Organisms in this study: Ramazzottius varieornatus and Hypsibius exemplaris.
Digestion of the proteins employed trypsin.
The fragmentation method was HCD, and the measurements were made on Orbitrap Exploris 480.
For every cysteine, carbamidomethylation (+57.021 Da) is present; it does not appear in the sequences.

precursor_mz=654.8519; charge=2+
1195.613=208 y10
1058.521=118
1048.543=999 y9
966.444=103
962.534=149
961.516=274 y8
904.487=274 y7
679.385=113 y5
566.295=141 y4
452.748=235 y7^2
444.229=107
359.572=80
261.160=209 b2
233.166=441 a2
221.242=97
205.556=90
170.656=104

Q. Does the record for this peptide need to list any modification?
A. No, none to report.

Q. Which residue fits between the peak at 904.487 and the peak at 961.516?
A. The spacing comes out at 57.029. That corresponds to glycine (G), residue mass 57.021.

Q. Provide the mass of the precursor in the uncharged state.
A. A neutral mass of 1307.689 Da follows from (m/z − 1.00728) × 2.

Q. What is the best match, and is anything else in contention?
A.
#1 IFSGPQLDLYR [0.99]

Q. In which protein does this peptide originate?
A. Cytoplasmic aconitate hydratase (BV898_09679, A0A1W0WLW5, Hypsibius exemplaris), residues 27 to 37.

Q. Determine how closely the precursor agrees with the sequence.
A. We calculate m/z 654.8510, so the error is +1.4 ppm.

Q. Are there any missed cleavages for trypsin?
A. Count: 0.

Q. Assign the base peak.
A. m/z 1048.543 represents y9, namely the last 9 residues (SGPQLDLYR), charge 1+.